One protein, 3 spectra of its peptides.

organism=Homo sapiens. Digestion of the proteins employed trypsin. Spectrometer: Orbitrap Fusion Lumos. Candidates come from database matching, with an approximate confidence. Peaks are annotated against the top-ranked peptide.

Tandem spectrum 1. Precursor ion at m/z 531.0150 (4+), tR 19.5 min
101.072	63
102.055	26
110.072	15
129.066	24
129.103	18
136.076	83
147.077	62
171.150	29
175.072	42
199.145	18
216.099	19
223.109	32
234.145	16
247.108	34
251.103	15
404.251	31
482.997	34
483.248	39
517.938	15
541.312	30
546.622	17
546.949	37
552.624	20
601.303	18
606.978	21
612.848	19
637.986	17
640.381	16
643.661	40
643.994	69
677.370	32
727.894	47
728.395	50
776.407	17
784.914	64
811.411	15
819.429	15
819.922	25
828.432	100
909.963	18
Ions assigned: 234.145 = y2 | 404.251 = y4 | 541.312 = y5 | 640.381 = y6 | 612.848 = y10++ | 677.370 = y11++ | 727.894 = y12++ | 784.914 = y13++ | 828.432 = y14++ | 552.624 = y14+++ | 909.963 = y15++ | 606.978 = y15+++ | 175.072 = b2 | 129.103 = y1-H2O | 776.407 = y13-NH3++ | 819.429 = y14-H2O++ | 819.922 = y14-NH3++ | 147.077 = a2 | 216.099 = internal-SQ | 223.109 = internal-YS-CO | 251.103 = internal-YS | 101.072 = immonium Q | 102.055 = immonium E | 110.072 = immonium H | 136.076 = immonium Y | 728.395 = y12++ iso1
Putative peptide: SSQYSNTEERLWVHGLSK
Confidence: very strong

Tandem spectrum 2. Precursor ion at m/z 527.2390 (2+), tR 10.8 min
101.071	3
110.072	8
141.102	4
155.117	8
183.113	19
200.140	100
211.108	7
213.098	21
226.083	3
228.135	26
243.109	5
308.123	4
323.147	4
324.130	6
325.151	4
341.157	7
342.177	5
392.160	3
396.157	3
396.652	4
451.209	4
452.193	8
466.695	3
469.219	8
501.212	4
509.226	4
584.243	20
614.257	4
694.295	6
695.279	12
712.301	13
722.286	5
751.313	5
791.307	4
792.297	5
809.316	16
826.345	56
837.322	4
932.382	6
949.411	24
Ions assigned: 213.098 = y2 | 341.157 = y3 | 469.219 = y4 | 584.243 = y5 | 712.301 = y6 | 826.345 = y7 | 228.135 = b2 | 342.177 = b3 | 323.147 = y3-H2O | 324.130 = y3-NH3 | 451.209 = y4-H2O | 452.193 = y4-NH3 | 694.295 = y6-H2O | 695.279 = y6-NH3 | 809.316 = y7-NH3 | 211.108 = b2-NH3 | 325.151 = b3-NH3 | 200.140 = a2 | 243.109 = internal-NQ | 101.071 = immonium Q | 110.072 = immonium H
Putative peptide: NLNQDQQHG
Confidence: very strong

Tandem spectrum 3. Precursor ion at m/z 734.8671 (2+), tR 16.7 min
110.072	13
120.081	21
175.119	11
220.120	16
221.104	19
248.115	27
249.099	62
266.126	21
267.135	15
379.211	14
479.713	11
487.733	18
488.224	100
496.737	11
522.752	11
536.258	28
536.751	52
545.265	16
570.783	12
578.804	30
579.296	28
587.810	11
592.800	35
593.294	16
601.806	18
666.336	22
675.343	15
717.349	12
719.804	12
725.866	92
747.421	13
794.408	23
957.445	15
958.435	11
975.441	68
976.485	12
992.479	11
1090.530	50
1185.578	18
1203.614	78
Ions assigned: 267.135 = y2 | 747.421 = y6 | 976.485 = y8 | 1090.530 = y9 | 1203.614 = y10 | 266.126 = b2 | 379.211 = b3 | 992.479 = b8 | 496.737 = b8++ | 545.265 = b9++ | 601.806 = b10++ | 675.343 = b11++ | 248.115 = b2-H2O | 249.099 = b2-NH3 | 975.441 = b8-NH3 | 487.733 = b8-H2O++ | 488.224 = b8-NH3++ | 536.258 = b9-H2O++ | 536.751 = b9-NH3++ | 1185.578 = b10-NH3 | 592.800 = b10-H2O++ | 593.294 = b10-NH3++ | 666.336 = b11-H2O++ | 725.866 = precursor-H2O++ | 110.072 = immonium H | 120.081 = immonium F
Putative peptide: QHLNNDRNPLFT
Confidence: very strong

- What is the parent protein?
  Semenogelin-1 (SEMG1, P04279).

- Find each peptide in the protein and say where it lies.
  SSQYSNTEERLWVHGLSK (156-173), NLNQDQQHG (272-280), QHLNNDRNPLFT (451-462).

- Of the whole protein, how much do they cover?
  39 of 462 residues, which is 8%.